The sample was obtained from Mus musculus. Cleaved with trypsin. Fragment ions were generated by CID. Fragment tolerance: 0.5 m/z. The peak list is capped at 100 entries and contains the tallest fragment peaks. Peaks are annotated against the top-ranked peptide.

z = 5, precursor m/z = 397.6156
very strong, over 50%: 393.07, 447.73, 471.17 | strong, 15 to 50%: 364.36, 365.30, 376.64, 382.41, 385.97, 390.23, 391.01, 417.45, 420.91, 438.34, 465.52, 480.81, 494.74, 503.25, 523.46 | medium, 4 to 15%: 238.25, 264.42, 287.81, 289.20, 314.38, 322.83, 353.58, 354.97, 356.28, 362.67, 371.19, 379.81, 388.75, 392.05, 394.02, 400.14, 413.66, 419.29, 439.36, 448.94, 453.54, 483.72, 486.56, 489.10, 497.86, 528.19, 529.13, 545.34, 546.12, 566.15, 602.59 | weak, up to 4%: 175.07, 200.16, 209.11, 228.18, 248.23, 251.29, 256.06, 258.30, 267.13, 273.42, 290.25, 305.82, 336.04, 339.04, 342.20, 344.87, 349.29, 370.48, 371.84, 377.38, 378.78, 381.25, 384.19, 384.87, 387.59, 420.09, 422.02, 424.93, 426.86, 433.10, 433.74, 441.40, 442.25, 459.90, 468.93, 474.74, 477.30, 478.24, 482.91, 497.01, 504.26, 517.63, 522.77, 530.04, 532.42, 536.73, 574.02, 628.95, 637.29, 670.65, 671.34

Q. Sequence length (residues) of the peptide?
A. 14 amino acid residues.

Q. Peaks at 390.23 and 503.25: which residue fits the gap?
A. Measured gap 113.02 versus residue mass 113.08: a match to leucine or isoleucine (L/I).

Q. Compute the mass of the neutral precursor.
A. Taking the proton mass 1.00728 off the m/z and then multiplying by 5 gives 1983.042 Da.

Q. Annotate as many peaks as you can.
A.
- 175.07: y1
- 289.20: y2
- 322.83: y5++
- 356.28: b4++
- 364.36: b7+++
- 382.41: y9+++
- 390.23: b1
- 417.45: y3
- 420.91: b5++
- 447.73: y7++ or b9+++
- 471.17: y11+++
- 480.81: b10+++
- 494.74: y12+++
- 503.25: b2
- 504.26: b2 13C
- 523.46: b11+++
- 545.34: y4
- 602.59: b8++

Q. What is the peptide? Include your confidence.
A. (+229.16)-C(+57.02)LAHELHLHVQQNR, 99%

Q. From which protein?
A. Myotubularin-related protein 5 (Sbf1, Q6ZPE2), residues 600 to 613.

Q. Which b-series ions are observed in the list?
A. b1, b2, b4, b5, b7, b8, b10 and b11.

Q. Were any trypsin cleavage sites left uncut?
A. The peptide contains none.